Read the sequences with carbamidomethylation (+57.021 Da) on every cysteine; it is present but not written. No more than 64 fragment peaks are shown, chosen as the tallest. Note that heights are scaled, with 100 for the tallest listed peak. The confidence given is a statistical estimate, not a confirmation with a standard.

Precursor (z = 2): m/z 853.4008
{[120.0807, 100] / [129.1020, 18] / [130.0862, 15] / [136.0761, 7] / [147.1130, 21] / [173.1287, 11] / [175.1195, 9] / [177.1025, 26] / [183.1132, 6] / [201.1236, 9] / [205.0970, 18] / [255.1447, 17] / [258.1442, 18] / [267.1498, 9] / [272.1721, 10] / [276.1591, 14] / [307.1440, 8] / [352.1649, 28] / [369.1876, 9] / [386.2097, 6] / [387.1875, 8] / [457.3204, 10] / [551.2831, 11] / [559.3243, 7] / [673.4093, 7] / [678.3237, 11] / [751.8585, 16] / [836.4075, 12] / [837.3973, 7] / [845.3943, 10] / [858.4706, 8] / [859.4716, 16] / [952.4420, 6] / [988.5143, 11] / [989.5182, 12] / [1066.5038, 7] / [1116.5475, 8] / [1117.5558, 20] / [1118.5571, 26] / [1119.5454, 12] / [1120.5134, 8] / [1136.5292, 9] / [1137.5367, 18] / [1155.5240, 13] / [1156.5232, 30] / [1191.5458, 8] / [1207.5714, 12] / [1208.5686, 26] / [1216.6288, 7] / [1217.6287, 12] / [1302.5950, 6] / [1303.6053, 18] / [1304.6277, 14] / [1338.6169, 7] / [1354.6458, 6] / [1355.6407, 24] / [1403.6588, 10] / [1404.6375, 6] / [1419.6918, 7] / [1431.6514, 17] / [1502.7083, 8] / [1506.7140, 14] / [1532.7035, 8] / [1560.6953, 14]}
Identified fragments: y1 (147.1130) | y2 (276.1591) | y4 (551.2831) | y9 (1136.5292) | y10 (1207.5714) | y11 (1354.6458) | b2 (205.0970) | b3 (352.1649) | b10 (1155.5240) | b11 (1302.5950) | y1-H2O (129.1020) | y1-NH3 (130.0862) | y2-H2O (258.1442) | y3-H2O (386.2097) | y3-NH3 (387.1875) | a2 (177.1025) | imm F (120.0807)
Proposed sequence: GFFFAANREDFQEK (prob. 99%)
Mods: none
Error: -1.5 ppm
Explained intensity: 37%
Bonds covered: 8 of 13

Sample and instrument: Conditions of this sample: organism: Metallosphaera javensis; material: whole cells; treatment: none (host monoculture). Proteins were subjected to digestion with trypsin. Fragmentation was carried out by HCD, with Orbitrap Exploris 480 as the instrument.